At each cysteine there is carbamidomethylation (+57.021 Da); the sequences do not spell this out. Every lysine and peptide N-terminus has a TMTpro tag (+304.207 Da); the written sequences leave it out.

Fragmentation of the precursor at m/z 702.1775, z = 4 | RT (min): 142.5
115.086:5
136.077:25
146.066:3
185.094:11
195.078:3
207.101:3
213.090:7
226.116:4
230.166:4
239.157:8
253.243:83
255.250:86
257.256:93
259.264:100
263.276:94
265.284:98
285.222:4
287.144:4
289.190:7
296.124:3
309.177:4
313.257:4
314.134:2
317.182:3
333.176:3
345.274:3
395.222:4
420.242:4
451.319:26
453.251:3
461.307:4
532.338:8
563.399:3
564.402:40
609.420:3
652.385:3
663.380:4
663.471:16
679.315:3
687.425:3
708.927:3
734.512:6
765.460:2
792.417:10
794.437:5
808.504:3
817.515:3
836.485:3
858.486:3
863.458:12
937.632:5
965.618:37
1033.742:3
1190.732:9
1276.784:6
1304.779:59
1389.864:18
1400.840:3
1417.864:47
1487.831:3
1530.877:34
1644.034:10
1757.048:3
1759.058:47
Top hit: DIKPQNLLLDPDTAVLK
Estimated probability: 99%
Mods: only the fixed ones
Elemental formula: C109[13C]21H220N24[15N]6O36
Bond coverage: 11 of 16
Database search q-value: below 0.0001
Neutral mass: 2804.681 Da
Assigned peaks: y1 +K (451.319) | y2 +L (564.402) | y3 +V (663.471) | y4 +A (734.512) | b1 +D (420.242) | b3 +IK (965.618) | b5 +PQ (1190.732) | b6 +N (1304.779) | b7 +L (1417.864) | b9 +LL (1644.034) | b10 +D (1759.058) | b7-NH3 (1400.840) | a3 (937.632) | a6 (1276.784) | a7 (1389.864) | int PDT-H2O (296.124) | int PDT (314.134)

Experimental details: The sample was taken from Cricetulus griseus. Recorded for this sample: run type: fraction series; strain: CHO-K1 GS; material: cells; extract: tryptic peptides, high pH reversed-phase fraction; fraction: fraction 3. Cleavage enzyme: trypsin. The instrument used was timsTOF Pro.